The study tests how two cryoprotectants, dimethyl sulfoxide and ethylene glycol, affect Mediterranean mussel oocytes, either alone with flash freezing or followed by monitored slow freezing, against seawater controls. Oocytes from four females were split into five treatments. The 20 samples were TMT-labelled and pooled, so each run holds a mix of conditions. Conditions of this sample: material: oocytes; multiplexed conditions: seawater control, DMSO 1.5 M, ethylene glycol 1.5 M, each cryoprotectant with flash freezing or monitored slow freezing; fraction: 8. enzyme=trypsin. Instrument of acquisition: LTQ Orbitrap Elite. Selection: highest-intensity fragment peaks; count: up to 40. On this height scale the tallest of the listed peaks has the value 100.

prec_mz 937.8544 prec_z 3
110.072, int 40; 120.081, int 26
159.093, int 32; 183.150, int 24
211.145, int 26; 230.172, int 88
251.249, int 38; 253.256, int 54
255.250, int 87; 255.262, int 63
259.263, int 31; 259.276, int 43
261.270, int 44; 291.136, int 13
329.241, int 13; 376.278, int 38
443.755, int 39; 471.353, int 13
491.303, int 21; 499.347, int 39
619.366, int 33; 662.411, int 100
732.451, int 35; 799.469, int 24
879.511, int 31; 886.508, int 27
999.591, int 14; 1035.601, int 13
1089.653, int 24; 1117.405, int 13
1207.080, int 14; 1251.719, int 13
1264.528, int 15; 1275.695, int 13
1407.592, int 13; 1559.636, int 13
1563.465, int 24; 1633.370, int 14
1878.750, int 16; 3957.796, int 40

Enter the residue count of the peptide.
19 residues.

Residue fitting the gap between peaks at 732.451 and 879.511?
Here the gap is 147.060, a match for phenylalanine (F) with its residue mass of 147.068.

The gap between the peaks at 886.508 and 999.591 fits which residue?
Gap of 113.083 observed, consistent with residue mass 113.084 for leucine or isoleucine (L/I).

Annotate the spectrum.
* 376.278 = y(1) +K(tmt)
* 491.303 = y(2) +D
* 619.366 = y(3) +Q
* 732.451 = y(4) +L
* 879.511 = y(5) +F
* 1089.653 = y(7) +PL
* 329.241 = b(1) +(tmt)-V
* 499.347 = b(3) +GL
* 662.411 = b(4) +Y
* 799.469 = b(5) +H
* 886.508 = b(6) +S
* 443.755 = b(6)²⁺
* 999.591 = b(7) +L
* 1275.695 = b(9) +FE
* 471.353 = a(3)
* 183.150 = PL-CO internal
* 211.145 = PL internal
* 110.072 = immonium H
* 120.081 = immonium F
* 159.093 = immonium W
* 230.172 = cleaved tag

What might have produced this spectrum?
(tmt)-VGLYHSLFEWFNPLFLQDK(tmt)
Assignment confidence: 0.99

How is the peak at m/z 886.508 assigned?
m/z 886.508 is identified as b(6), representing the first 6 residues (VGLYHS), charge 1+.

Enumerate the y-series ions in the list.
y1, y2, y3, y4, y5 and y7.

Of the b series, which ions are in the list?
b1, b3, b4, b5, b6, b7 and b9.